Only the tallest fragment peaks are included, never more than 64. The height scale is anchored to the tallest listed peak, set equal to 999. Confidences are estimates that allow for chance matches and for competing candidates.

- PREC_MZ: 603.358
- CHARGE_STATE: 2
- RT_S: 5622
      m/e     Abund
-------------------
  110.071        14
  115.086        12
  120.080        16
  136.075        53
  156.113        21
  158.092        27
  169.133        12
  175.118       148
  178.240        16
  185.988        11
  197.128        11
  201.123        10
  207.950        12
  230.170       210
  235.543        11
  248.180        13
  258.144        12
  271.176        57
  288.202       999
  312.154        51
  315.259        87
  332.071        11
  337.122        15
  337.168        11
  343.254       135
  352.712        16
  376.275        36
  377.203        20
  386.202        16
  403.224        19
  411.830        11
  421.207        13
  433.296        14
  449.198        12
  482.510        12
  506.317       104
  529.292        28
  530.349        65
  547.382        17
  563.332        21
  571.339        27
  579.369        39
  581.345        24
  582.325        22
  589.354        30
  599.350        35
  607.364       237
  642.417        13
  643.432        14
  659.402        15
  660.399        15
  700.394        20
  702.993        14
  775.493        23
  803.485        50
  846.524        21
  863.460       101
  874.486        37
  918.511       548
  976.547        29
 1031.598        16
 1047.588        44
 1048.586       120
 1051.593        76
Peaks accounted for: 136.075: Imm-Y | 158.092: y1-NH3+ | 169.133: int(PV-CO) | 175.118: y1+ | 197.128: int(PV) | 230.170: whole tag | 271.176: y2-NH3+ | 288.202: y2+ | 312.154: int(PVD) | 315.259: a1+ | 343.254: b1+ | 386.202: y3-NH3+ | 403.224: y3+ | 506.317: b2+ | 579.369: a3+ | 581.345: y5-H2O+ | 582.325: y5-NH3+ | 589.354: b3-H2O+ | 599.350: y5+ | 607.364: b3+ | 700.394: y6+ | 775.493: a5+ | 803.485: b5+ | 863.460: y7+ | 918.511: b6+ | 1031.598: b7+
Top candidate: [+229.1629]-IYTPVDLR, 0.99
PTMs: a TMT 6/10/11-plex tag on the N-terminus
Formula: C53[13C]4H93N12[15N]O15
Calculated monoisotopic mass: 1204.7019 Da
Share of listed intensity explained: 78%
Bond coverage: 6 of 7
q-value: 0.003
Observed mass: 1204.701 Da

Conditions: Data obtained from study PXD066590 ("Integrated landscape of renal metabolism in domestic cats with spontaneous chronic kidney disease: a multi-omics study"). The sample was taken from Felis catus. Recorded for this sample: material: kidney cortex. The sample was digested using trypsin. Measurements were performed with Orbitrap Fusion Lumos as the instrument.